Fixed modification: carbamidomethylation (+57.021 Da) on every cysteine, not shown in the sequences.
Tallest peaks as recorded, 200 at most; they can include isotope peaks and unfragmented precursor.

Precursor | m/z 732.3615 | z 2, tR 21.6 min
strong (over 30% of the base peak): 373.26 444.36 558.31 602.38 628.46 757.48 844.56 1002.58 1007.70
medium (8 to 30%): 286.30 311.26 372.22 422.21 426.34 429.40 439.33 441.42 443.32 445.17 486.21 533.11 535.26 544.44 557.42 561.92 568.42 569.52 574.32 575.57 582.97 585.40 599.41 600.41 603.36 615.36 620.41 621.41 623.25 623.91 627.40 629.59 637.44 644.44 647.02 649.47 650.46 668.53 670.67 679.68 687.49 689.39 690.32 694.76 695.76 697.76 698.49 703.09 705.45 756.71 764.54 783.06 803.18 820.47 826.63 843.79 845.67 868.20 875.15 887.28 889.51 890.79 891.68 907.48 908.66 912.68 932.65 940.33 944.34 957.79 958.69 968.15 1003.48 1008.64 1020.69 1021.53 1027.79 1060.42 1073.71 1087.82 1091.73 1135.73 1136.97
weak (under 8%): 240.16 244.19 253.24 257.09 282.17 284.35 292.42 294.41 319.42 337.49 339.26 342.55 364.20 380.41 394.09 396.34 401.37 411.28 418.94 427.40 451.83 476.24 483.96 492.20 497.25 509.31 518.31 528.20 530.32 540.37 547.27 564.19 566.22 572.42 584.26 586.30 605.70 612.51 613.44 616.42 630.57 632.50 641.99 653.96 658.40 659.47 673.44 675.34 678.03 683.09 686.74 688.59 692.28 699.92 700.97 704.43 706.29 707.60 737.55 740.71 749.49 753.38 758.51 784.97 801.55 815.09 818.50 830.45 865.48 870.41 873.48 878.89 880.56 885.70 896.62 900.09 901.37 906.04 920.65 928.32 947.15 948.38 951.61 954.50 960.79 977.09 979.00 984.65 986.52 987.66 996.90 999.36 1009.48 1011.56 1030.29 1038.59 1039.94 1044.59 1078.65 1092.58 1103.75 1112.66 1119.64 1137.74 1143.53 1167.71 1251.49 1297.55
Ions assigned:
- y(2) +TR(+10), 286.30
- y(3) +S, 373.26
- y(4) +A, 444.36
- y(5) +L, 557.42
- y(6) +A, 628.46
- y(7) +E, 757.48
- y(8) +S, 844.56
- y(9) +Y, 1007.70
- y(10) +Q, 1135.73
- y(10)++, 568.42
- b(5), 620.41
- b(8) +SEA, 907.48
- y(4)-H2O, 426.34
- y(5)-NH3, 540.37
- b(3)-H2O, 311.26
- b(4)-H2O, 439.33
- b(5)-H2O, 602.38
- b(6)-H2O, 689.39
- b(6)-NH3, 690.32
- b(7)-H2O, 818.50
- b(8)-H2O, 889.51
- b(9)-H2O, 1002.58
- a(4), 429.40
- y(4) isotope, 445.17
- y(6) isotope, 629.59
- y(7) isotope, 758.51
- y(8) isotope, 845.67
- y(9) isotope, 1008.64
Sequences that fit:
1. EAQQYSEALASTR(+10) (99%)
Modified residues: a heavy SILAC label on R13 | Chemical formula: C54[13C]6H96N14[15N]4O24 | Precursor mass error: +10.7 ppm | Matched intensity: 33% | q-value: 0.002 | Protein's organism: Mus musculus | Observed mass: 1462.708 Da | Stretches of unproven order: E1-Q3, T12-R13

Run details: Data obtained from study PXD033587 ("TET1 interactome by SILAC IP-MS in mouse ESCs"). Sampled organism(s): Mus musculus. Experimental condition: material: embryonic stem cells; silac mix: empty vector IP (light) vs Tet1 FLAG IP (heavy). The digesting enzyme was trypsin. The instrument in this experiment was LTQ Orbitrap Velos; ions were fragmented by CID. Fragments were measured at unit resolution, so match them within 0.5 m/z.